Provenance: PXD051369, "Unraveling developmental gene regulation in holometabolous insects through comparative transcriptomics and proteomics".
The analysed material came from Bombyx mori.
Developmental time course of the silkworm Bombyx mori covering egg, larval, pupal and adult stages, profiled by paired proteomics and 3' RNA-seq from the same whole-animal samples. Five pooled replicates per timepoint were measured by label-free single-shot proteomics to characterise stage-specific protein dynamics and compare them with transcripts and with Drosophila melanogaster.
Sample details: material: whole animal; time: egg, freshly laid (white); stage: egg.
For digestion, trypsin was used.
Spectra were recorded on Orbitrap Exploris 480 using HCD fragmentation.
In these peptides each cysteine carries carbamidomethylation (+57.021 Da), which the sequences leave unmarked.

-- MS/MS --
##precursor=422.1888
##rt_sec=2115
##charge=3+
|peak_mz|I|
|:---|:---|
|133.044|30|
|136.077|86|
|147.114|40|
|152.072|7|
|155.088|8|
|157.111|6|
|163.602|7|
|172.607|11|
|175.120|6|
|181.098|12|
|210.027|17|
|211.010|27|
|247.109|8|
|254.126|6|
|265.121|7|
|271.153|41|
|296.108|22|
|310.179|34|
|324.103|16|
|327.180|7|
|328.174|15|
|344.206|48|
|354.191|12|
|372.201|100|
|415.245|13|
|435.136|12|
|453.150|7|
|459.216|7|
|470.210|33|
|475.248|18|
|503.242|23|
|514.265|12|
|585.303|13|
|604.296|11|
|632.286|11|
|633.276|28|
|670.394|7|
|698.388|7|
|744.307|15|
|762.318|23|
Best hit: RNTMEYCYK, probability 99%
Molecular formula: C53H81N15O17S2
Monoisotopic mass: 1263.5376 Da
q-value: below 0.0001
Residues whose order the peaks leave open: R1-N2
Marked peaks: 372.201 (b(3)) | 136.077 (imm(Y)) | 344.206 (a(3)) | 271.153 (b(2)) | 147.114 (y(1)) | 310.179 (y(2)) | 470.210 (y(3)) | 133.044 (imm(C(cam))) | 633.276 (y(4)) | 503.242 (b(4)) | 762.318 (y(5)) | 296.108 (int(YC-CO)) | 475.248 (a(4)) | 324.103 (int(YC)) | 744.307 (y(5)-H2O) | 354.191 (b(3)-H2O) | 435.136 (int(EYC-H2O)) | 632.286 (b(5)) | 453.150 (int(EYC)) | 254.126 (b(2)-NH3)